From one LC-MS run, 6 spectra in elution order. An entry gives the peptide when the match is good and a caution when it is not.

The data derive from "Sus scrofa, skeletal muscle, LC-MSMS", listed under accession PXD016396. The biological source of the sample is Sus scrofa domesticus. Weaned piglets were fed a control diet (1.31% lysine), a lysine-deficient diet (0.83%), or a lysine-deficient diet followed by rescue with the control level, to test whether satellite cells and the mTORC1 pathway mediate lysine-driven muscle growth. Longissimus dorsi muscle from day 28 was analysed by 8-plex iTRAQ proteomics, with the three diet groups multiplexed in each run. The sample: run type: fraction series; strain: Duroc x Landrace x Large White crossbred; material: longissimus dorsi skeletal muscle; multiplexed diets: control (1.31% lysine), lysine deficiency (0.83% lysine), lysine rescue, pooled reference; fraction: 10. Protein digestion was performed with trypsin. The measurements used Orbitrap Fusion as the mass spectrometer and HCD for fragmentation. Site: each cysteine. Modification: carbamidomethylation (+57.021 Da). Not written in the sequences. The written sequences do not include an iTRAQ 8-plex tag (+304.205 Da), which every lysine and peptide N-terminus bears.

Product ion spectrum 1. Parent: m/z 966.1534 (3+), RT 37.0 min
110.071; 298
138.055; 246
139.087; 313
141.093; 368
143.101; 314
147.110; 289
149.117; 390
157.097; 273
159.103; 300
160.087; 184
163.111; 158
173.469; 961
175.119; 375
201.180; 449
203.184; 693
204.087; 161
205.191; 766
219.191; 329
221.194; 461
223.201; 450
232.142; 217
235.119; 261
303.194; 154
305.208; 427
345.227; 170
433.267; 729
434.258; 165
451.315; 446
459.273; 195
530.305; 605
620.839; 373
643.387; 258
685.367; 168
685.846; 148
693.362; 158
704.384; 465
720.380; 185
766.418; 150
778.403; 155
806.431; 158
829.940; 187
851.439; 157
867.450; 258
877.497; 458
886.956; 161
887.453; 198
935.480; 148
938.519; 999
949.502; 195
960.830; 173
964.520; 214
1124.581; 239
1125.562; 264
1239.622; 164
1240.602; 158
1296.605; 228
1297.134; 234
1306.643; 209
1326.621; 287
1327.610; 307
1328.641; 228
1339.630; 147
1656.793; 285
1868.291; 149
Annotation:
| m/z | ion |
|---|---|
| 175.119 | y1 +R |
| 232.142 | y2 +G |
| 345.227 | y3 +I |
| 459.273 | y4 +N |
| 530.305 | y5 +A |
| 643.387 | y6 +I |
| 877.497 | y8 +PH |
| 964.520 | y9 +S |
| 1124.581 | y10 +C |
| 1326.621 | y12 +SD |
| 433.267 | b1 +Q |
| 693.362 | b3 +ME |
| 620.839 | b5^2 +KD |
| 685.367 | b6^2 +E |
| 110.071 | H immonium |
Candidates:
* QMEKDETVSDCSPHIANIGR as its M+1 isotope (very high)

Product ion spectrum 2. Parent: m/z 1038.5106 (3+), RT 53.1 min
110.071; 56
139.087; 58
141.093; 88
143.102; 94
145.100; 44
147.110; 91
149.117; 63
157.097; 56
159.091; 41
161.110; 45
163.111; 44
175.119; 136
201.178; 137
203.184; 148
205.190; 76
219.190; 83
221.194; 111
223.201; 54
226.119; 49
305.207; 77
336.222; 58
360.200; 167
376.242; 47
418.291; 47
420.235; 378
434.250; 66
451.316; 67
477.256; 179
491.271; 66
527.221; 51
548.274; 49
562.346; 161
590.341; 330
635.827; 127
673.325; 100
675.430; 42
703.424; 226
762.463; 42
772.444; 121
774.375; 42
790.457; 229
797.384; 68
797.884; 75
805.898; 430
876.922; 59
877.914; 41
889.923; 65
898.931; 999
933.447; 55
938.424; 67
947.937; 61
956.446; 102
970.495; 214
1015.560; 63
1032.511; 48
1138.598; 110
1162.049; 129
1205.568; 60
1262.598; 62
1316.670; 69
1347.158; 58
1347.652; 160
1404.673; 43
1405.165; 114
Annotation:
| m/z | ion |
|---|---|
| 175.119 | y1 +R |
| 360.200 | y4 +GAG |
| 673.325 | y7 +PSE |
| 774.375 | y8 +T |
| 970.495 | y10 +PV |
| 635.827 | y13^2 +GSR |
| 805.898 | y17^2 |
| 898.931 | y19^2 +GE |
| 956.446 | y20^2 +N(deam) |
| 1162.049 | y24^2 |
| 1205.568 | y25^2 +S |
| 1347.158 | y28^2 +GLL |
| 420.235 | b1 +D |
| 477.256 | b2 +G |
| 590.341 | b3 +L |
| 703.424 | b4 +L |
| 790.457 | b5 +S |
| 1015.560 | b8 +PGA |
| 1316.670 | b10 +WN(deam) |
| 797.384 | y17-17^2 |
| 889.923 | y19-18^2 |
| 947.937 | y20-17^2 |
| 772.444 | b5-18 |
| 562.346 | a3 |
| 675.430 | a4 |
| 762.463 | a5 |
| 1032.511 | prec-17^3 |
| 226.119 | PGA internal |
| 527.221 | PGAWN(deam) internal |
| 159.091 | W immonium |
| 797.884 | y17-17^2 isotope |
| 1347.652 | y28^2 isotope |
Candidates:
* DGLLSPGAWN(deam)GEPGGEGSRPVTPSEGAGR as its M+1 isotope (high)

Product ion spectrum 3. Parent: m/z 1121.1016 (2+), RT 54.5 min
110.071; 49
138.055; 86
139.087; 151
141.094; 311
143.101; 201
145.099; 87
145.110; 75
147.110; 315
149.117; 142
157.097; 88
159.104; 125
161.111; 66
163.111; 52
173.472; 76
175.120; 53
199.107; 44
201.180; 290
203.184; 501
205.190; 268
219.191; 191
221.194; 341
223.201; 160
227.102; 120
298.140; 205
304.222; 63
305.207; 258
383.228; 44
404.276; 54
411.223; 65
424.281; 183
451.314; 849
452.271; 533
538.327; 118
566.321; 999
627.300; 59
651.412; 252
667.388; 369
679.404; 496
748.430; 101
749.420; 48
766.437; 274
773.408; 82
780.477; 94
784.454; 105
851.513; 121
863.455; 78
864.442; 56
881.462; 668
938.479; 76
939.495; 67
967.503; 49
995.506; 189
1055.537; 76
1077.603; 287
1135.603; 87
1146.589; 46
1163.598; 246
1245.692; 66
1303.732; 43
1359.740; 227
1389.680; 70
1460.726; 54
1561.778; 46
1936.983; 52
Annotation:
| m/z | ion |
|---|---|
| 451.314 | y1 +K |
| 667.388 | y3 +TD |
| 780.477 | y4 +I |
| 851.513 | y5 +A |
| 1077.603 | y7 +PE |
| 1245.692 | y9 +PA |
| 1359.740 | y11 +GG |
| 1561.778 | y13 +SN(deam) |
| 566.321 | b2 +FN |
| 679.404 | b3 +I |
| 766.437 | b4 +S |
| 881.462 | b5 +N(deam) |
| 938.479 | b6 +G |
| 995.506 | b7 +G |
| 1163.598 | b9 +PA |
| 1389.680 | b11 +PE |
| 1460.726 | b12 +A |
| 748.430 | b4-18 |
| 749.420 | b4-17 |
| 863.455 | b5-18 |
| 864.442 | b5-17 |
| 424.281 | a1 |
| 538.327 | a2 |
| 651.412 | a3 |
| 967.503 | a7 |
| 1135.603 | a9 |
| 199.107 | PE-28 internal |
| 227.102 | PE internal |
| 298.140 | APE internal |
| 411.223 | PEAI internal |
Candidates:
* FNISN(deam)GGPAPEAITDK as its M+1 isotope (high)

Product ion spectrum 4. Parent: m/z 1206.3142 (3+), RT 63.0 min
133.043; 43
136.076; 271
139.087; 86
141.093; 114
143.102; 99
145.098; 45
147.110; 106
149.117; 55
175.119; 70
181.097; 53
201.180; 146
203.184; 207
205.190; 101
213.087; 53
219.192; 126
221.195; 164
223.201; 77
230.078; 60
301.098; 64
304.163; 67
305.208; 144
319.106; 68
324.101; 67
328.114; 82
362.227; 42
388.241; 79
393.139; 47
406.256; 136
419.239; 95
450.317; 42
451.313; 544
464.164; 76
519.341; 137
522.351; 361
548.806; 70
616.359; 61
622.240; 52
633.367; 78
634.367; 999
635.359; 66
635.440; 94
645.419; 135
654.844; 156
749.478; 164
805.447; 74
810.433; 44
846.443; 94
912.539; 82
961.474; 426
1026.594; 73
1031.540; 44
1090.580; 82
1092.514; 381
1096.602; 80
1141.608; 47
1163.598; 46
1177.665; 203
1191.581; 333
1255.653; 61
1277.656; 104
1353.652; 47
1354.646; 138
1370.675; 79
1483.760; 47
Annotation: no ion series assigned
Candidates: unassigned

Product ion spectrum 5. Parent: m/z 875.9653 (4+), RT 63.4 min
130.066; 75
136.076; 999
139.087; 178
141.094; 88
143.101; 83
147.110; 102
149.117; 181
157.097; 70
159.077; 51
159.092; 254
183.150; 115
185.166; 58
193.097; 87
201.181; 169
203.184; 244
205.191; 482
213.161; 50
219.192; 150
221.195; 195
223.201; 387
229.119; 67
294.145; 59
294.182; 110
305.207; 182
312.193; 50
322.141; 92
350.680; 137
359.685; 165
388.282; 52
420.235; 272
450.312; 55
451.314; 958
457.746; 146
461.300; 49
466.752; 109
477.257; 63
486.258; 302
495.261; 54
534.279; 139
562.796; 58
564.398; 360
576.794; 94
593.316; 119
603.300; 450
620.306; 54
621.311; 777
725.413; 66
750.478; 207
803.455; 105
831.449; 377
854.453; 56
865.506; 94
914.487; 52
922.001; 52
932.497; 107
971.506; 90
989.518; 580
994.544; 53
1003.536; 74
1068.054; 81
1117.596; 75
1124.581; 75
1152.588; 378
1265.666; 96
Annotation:
| m/z | ion |
|---|---|
| 451.314 | y1 +K |
| 564.398 | y2 +I |
| 750.478 | y3 +W |
| 865.506 | y4 +D |
| 994.544 | y5 +E |
| 922.001 | y10^2 |
| 1003.536 | y11^2 +Y |
| 1068.054 | y12^2 +E |
| 1117.596 | y13^2 +V |
| 420.235 | b1 +D |
| 477.257 | b2 +G |
| 534.279 | b3 +G |
| 621.311 | b4 +S |
| 831.449 | b6 +PI |
| 932.497 | b7 +T |
| 989.518 | b8 +G |
| 1152.588 | b9 +Y |
| 1265.666 | b10 +L |
| 603.300 | b4-18 |
| 914.487 | b7-18 |
| 971.506 | b8-18 |
| 593.316 | a4 |
| 803.455 | a6 |
| 1124.581 | a9 |
| 159.077 | TG internal |
| 185.166 | LV-28 internal |
| 213.161 | LV internal |
| 229.119 | VE internal |
| 294.182 | PIT-18 internal |
| 312.193 | PIT internal |
| 322.141 | TGY internal |
| 725.413 | EYK internal |
| 854.453 | EYKE internal |
| 136.076 | Y immonium |
| 159.092 | W immonium |
Candidates:
* DGGSPITGYLVEYKEEGTEDWIK as its M+2 isotope (very high)

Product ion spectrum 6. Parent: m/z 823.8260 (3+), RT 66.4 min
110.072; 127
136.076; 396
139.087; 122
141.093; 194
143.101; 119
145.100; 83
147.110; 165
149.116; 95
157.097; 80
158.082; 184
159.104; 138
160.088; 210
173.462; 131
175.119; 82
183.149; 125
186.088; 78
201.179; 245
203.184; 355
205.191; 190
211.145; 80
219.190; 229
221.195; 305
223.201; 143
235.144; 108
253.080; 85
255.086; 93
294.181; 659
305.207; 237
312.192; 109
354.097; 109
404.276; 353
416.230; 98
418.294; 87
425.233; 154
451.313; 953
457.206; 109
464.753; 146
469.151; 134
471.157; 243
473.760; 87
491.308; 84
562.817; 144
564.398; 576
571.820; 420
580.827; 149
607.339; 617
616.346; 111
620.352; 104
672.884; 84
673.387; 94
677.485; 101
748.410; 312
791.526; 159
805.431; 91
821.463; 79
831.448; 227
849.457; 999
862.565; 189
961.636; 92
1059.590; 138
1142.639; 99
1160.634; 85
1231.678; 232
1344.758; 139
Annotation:
| m/z | ion |
|---|---|
| 451.313 | y1 +K |
| 564.398 | y2 +I |
| 677.485 | y3 +L |
| 791.526 | y4 +N |
| 862.565 | y5 +A |
| 961.636 | y6 +V |
| 404.276 | b1 +V |
| 491.308 | b2 +S |
| 620.352 | b3 +E |
| 748.410 | b4 +Q |
| 849.457 | b5 +T |
| 1059.590 | b7 +PL |
| 1160.634 | b8 +T |
| 1231.678 | b9 +A |
| 1344.758 | b10 +L |
| 831.448 | b5-18 |
| 1142.639 | b8-18 |
| 821.463 | a5 |
| 183.149 | PL-28 internal |
| 186.088 | AN internal |
| 211.145 | PL internal |
| 294.181 | TPL-18 internal |
| 312.192 | TPL internal |
| 136.076 | Y immonium |
Candidates:
* VSEQTPLTALYVANLIK as its M+1 isotope (very high)